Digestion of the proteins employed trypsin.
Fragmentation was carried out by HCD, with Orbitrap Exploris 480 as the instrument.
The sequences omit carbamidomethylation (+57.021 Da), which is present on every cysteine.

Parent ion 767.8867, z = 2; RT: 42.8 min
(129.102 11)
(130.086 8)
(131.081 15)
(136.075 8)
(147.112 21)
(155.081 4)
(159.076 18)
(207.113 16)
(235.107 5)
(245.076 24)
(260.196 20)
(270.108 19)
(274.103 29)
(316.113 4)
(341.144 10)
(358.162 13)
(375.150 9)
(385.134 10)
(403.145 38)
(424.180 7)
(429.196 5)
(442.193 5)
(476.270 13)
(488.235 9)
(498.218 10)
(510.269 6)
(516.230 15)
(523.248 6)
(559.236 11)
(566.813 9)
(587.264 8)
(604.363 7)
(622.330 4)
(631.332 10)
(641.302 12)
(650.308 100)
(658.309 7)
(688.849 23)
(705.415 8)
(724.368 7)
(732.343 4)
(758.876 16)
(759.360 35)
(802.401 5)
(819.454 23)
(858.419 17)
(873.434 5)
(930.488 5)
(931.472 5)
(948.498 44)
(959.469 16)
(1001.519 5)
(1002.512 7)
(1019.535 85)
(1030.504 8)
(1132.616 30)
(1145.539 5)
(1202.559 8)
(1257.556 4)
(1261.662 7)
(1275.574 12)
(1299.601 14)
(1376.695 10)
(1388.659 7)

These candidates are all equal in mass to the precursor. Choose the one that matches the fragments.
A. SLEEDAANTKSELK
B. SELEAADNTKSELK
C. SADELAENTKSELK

The peptide is SADELAENTKSELK (C). Match counts for b and y ions: 9 for A, 9 for B and 23 for C.

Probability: 0.99
Peak annotations: y9 = 1019.54; y8 = 948.50; b4 = 403.15; precursor-NH3^2 = 759.36; y10 = 1132.62; b3 = 274.10; internal DE = 245.08; y7 = 819.45; y12^2 = 688.85; y1 = 147.11; y2 = 260.20; b2 = 159.08; precursor-H2O^2 = 758.88; b5 = 516.23; a2 = 131.08; y4 = 476.27; internal DEL = 358.16; b12 = 1275.57; y1-H2O = 129.10; y11^2 = 631.33; y12 = 1376.70; b4-H2O = 385.13; b5-H2O = 498.22; a4 = 375.15; a5 = 488.24; y10^2 = 566.81; y6 = 705.42; y1-NH3 = 130.09; b6 = 587.26; b13 = 1388.66; y9-NH3 = 1002.51; y11 = 1261.66; y5 = 604.36; y13^2 = 724.37; y9^2 = 510.27; y9-H2O = 1001.52; y8-H2O = 930.49; y8-NH3 = 931.47; internal ADEL = 429.20; b12-H2O = 1257.56; y11-H2O^2 = 622.33; internal ADE = 316.11
Likely also present: AYPGDATVTVCHSR (2+), giving b2 = 235.11; y4 = 559.24; y5 = 658.31; y7 = 858.42; y8 = 959.47; y9 = 1030.50; y10 = 1145.54; y11 = 1202.56; y12 = 1299.60